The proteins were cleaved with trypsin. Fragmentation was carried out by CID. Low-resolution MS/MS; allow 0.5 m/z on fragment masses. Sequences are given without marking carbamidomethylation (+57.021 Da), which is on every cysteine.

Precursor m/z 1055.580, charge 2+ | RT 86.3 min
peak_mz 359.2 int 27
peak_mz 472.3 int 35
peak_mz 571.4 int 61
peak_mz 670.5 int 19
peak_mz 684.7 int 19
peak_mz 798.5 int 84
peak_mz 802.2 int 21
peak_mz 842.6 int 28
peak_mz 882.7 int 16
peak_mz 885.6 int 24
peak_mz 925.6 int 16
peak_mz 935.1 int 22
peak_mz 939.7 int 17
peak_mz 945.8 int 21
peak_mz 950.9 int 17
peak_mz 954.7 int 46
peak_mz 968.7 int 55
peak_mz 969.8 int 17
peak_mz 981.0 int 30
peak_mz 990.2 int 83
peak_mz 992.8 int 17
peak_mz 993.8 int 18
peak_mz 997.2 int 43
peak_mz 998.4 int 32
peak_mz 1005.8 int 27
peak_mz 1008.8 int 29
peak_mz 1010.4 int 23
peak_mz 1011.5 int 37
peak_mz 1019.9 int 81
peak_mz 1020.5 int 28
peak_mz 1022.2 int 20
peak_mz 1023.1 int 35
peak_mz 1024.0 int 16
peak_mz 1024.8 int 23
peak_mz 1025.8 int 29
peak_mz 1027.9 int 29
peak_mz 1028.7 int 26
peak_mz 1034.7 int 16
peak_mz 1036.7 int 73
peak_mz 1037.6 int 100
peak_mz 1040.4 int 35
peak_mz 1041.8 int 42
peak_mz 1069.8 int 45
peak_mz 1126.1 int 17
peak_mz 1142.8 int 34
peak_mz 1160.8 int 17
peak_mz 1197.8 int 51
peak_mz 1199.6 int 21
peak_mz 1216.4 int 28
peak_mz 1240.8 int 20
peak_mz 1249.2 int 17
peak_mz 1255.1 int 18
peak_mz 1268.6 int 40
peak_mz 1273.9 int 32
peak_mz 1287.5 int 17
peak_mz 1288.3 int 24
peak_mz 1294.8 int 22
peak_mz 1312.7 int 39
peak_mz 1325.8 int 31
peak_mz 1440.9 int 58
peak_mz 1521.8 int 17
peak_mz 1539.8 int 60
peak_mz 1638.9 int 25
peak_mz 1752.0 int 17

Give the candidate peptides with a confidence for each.
VAAVEAEGDAQTGINIVLRAL
Probability correct: 99%
Close rivals: none

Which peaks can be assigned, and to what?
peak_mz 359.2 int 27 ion y3
peak_mz 472.3 int 35 ion y4
peak_mz 571.4 int 61 ion y5
peak_mz 670.5 int 19 ion b7
peak_mz 684.7 int 19 ion y6
peak_mz 798.5 int 84 ion y7
peak_mz 802.2 int 21 ion ?
peak_mz 842.6 int 28 ion b9
peak_mz 882.7 int 16 ion ?
peak_mz 885.6 int 24 ion y17^2 or a10
peak_mz 925.6 int 16 ion ?
peak_mz 935.1 int 22 ion y18^2
peak_mz 939.7 int 17 ion ?
peak_mz 945.8 int 21 ion ?
peak_mz 950.9 int 17 ion ?
peak_mz 954.7 int 46 ion b19^2
peak_mz 968.7 int 55 ion y9
peak_mz 969.8 int 17 ion y9 M+1
peak_mz 981.0 int 30 ion ?
peak_mz 990.2 int 83 ion b20^2
peak_mz 992.8 int 17 ion ?
peak_mz 993.8 int 18 ion ?
peak_mz 997.2 int 43 ion ?
peak_mz 998.4 int 32 ion ?
peak_mz 1005.8 int 27 ion ?
peak_mz 1008.8 int 29 ion ?
peak_mz 1010.4 int 23 ion ?
peak_mz 1011.5 int 37 ion ?
peak_mz 1019.9 int 81 ion ?
peak_mz 1020.5 int 28 ion ?
peak_mz 1022.2 int 20 ion ?
peak_mz 1023.1 int 35 ion ?
peak_mz 1024.0 int 16 ion ?
peak_mz 1024.8 int 23 ion ?
peak_mz 1025.8 int 29 ion ?
peak_mz 1027.9 int 29 ion ?
peak_mz 1028.7 int 26 ion ?
peak_mz 1034.7 int 16 ion ?
peak_mz 1036.7 int 73 ion ?
peak_mz 1037.6 int 100 ion ?
peak_mz 1040.4 int 35 ion ?
peak_mz 1041.8 int 42 ion b11
peak_mz 1069.8 int 45 ion y10
peak_mz 1126.1 int 17 ion ?
peak_mz 1142.8 int 34 ion b12
peak_mz 1160.8 int 17 ion ?
peak_mz 1197.8 int 51 ion y11
peak_mz 1199.6 int 21 ion b13
peak_mz 1216.4 int 28 ion ?
peak_mz 1240.8 int 20 ion ?
peak_mz 1249.2 int 17 ion ?
peak_mz 1255.1 int 18 ion ?
peak_mz 1268.6 int 40 ion y12
peak_mz 1273.9 int 32 ion ?
peak_mz 1287.5 int 17 ion ?
peak_mz 1288.3 int 24 ion ?
peak_mz 1294.8 int 22 ion b14-H2O
peak_mz 1312.7 int 39 ion b14
peak_mz 1325.8 int 31 ion ?
peak_mz 1440.9 int 58 ion y14
peak_mz 1521.8 int 17 ion b16-H2O
peak_mz 1539.8 int 60 ion b16
peak_mz 1638.9 int 25 ion b17
peak_mz 1752.0 int 17 ion b18

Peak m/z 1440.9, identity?
The peak at m/z 1440.9 is the ion y14, which here means the last 14 residues (GDAQTGINIVLRAL), charge 1+.

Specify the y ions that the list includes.
y3, y4, y5, y6, y7, y9, y10, y11, y12, y14 and y18.

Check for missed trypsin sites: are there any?
Missed sites: 1, after R19.